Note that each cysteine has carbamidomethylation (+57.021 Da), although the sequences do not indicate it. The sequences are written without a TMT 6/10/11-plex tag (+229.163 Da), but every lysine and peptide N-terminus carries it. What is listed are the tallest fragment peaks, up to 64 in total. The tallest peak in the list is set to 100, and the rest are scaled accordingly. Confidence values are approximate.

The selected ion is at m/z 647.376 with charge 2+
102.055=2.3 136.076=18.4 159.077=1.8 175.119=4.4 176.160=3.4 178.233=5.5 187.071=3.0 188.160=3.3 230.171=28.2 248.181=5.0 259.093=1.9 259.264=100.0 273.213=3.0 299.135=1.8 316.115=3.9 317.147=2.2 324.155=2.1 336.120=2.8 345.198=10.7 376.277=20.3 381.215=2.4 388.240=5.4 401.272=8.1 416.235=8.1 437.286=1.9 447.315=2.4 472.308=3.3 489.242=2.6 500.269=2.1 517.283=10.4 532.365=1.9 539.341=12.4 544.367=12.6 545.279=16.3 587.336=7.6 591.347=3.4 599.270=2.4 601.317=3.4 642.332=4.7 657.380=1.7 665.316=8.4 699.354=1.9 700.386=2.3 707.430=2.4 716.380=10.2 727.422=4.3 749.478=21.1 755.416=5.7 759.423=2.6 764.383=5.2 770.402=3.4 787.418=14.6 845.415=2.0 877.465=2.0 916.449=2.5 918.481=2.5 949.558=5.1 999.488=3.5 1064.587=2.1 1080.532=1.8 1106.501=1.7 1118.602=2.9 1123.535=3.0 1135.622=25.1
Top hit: N[Deamidated]AEPIYK
Probability correct: 0.99
Other candidates: nothing close
PTMs: deamidation on N1 | Chemical formula: C54[13C]8H98N10[15N]2O17 | Intensity explained: 37% | Backbone bonds with an ion: 6 of 6 | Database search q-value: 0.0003 | Organism: Bacillus subtilis
Assignments: 102.055 -> immonium E, 136.076 -> immonium Y, 230.171 -> cleaved tag, 345.198 -> b1, 376.277 -> y1, 388.240 -> a2, 416.235 -> b2, 517.283 -> a3, 539.341 -> y2, 545.279 -> b3, 642.332 -> b4, 727.422 -> a5, 749.478 -> y4, 755.416 -> b5, 918.481 -> b6, 949.558 -> y6

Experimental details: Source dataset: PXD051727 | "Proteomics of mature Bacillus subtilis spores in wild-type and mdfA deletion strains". Sample organism: Bacillus subtilis PY79. The sample: strain: PY79; material: mature spores; extract: high pH reversed-phase peptide fraction; fraction: 1. Peptides were produced with trypsin as the protease. Note that the instrument was Orbitrap Fusion.